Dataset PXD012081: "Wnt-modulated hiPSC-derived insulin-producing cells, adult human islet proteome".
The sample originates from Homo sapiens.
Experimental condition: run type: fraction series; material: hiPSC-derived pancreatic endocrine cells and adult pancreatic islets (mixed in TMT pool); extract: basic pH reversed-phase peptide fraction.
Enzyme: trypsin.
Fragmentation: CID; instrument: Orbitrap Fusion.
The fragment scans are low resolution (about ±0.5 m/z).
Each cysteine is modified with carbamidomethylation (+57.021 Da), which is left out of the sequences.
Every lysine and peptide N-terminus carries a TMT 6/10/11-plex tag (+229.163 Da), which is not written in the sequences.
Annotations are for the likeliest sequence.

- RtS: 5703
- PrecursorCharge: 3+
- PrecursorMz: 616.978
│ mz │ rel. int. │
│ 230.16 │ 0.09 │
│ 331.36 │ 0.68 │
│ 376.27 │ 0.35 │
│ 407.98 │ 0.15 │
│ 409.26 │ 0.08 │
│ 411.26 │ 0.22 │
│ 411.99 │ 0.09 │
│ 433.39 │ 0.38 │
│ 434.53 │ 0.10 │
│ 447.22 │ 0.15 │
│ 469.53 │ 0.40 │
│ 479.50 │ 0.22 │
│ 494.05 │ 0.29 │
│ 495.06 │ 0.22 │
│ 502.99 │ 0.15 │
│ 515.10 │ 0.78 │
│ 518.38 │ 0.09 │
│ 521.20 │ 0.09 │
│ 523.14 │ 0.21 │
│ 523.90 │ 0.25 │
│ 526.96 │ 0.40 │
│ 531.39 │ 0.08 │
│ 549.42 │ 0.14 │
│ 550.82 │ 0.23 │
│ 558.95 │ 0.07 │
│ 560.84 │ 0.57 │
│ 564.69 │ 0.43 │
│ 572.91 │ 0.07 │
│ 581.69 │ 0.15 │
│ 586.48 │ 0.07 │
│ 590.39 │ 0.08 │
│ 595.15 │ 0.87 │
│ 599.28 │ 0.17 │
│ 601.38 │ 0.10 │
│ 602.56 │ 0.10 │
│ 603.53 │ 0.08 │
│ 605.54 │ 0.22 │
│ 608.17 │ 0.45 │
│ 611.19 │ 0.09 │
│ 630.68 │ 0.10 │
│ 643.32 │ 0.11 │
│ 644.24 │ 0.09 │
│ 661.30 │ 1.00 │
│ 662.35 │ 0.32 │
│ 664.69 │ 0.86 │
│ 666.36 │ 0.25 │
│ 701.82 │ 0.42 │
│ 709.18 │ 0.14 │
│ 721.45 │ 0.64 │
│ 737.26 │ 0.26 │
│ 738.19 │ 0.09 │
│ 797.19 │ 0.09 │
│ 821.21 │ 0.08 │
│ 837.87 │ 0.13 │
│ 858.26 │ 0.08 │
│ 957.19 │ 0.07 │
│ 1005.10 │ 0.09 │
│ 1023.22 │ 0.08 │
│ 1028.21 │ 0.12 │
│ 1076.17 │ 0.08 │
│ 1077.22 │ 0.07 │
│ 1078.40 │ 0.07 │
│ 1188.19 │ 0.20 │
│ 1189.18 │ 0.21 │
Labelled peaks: 376.27 [y(1) +K], 433.39 [y(2) +G], 661.30 [y(4) +PM], 331.36 [y(4)^2], 821.21 [y(5) +C], 411.26 [y(5)^2], 447.22 [y(6)^2 +A], 526.96 [y(7)^2 +C], 608.17 [y(8)^2 +Y], 479.50 [b(6)^2], 515.10 [b(7)^2 +A], 595.15 [b(8)^2 +C], 709.18 [b(10)^2 +PM], 737.26 [b(11)^2 +G], 643.32 [b(9)^2 or y(4)-18], 611.19 [precursor-18^3], 434.53 [y(2)+i], 662.35 [y(4)+i]
Ranked matches:
  VASFYCACPMGK [0.99]
Mods: only the fixed ones
Elemental formula: C76[13C]8H131N17[15N]2O21S3
Matched intensity: 44%
Taxon: Homo sapiens
Observed mass: 1847.912 Da